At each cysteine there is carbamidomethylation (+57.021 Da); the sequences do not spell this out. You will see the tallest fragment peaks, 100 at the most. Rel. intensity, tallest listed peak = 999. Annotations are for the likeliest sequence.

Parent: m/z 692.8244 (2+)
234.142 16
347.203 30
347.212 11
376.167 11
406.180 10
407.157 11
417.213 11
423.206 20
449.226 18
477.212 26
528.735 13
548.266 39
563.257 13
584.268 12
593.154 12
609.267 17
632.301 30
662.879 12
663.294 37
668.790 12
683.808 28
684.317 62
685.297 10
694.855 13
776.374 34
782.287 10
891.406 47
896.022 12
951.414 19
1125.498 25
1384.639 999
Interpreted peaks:
y2	234.142
b3-NH3	406.180
b3	423.206
b4-NH3	477.212
y5	548.266
y10 2+	563.257
b5	609.267
y6	663.294
precursor-H2O 2+	683.808
precursor-NH3 2+	684.317
y7	776.374
y8	891.406
b8	951.414
y10	1125.498
precursor	1384.639
Putative peptide: KMYADLDNEASK [near certain, 99%]
Calculated mass: 1383.6340 Da
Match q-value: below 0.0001
Protein match: TolC family protein (Amuc_0354, B2UMY7)

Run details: Source species: Akkermansia muciniphila ATCC BAA-835. Peptides were generated by digestion with trypsin. Spectrometer: timsTOF Pro.